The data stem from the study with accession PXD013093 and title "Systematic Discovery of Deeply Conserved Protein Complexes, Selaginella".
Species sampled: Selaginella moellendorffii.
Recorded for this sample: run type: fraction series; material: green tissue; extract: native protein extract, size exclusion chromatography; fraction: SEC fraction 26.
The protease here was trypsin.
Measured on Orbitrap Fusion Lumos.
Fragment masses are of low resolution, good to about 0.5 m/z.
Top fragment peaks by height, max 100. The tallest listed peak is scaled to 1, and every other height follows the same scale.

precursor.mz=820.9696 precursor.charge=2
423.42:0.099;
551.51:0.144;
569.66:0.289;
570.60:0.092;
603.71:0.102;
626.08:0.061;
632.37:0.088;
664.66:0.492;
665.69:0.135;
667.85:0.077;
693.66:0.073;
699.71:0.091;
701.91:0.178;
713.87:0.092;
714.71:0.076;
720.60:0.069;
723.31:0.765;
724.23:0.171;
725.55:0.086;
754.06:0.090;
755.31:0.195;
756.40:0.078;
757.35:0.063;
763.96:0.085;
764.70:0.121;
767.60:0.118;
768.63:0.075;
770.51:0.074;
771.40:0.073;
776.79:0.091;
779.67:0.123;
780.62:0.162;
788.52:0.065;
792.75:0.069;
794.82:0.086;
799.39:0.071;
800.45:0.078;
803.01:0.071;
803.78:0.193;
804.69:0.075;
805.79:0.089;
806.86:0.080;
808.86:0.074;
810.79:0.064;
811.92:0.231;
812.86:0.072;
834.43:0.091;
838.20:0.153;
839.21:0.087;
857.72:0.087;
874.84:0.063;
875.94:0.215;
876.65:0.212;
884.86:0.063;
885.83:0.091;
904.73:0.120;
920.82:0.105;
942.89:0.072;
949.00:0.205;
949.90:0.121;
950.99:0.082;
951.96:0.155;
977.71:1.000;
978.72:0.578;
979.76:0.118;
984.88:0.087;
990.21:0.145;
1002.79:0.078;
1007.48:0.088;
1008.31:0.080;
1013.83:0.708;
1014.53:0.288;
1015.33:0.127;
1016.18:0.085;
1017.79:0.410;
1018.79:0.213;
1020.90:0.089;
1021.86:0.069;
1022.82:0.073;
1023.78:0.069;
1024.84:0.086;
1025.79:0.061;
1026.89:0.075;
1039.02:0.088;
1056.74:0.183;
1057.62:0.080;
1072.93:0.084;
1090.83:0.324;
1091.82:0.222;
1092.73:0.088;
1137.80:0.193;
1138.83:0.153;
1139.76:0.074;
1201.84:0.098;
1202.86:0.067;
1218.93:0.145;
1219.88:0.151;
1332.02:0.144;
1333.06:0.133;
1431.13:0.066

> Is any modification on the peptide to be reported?
Negative.

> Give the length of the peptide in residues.
15 residues.

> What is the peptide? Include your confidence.
PLVLQLPIGAEDTFK (98%)

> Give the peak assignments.
423.42 (b4); 551.51 (b5); 664.66 (b6); 665.69 (b6 13C); 767.60 (y7); 768.63 (y7 13C); 857.72 (b8-NH3); 874.84 (b8); 977.71 (y9); 978.72 (y9 13C); 984.88 (b10-H2O); 1002.79 (b10); 1090.83 (y10); 1091.82 (y10 13C); 1218.93 (y11); 1332.02 (y12); 1333.06 (y12 13C); 1431.13 (y13)

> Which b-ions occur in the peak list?
b4, b5, b6, b8 and b10.

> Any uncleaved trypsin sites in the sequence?
Zero.

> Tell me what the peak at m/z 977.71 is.
The peak at m/z 977.71 is y9: the last 9 residues (PIGAEDTFK), charge 1+.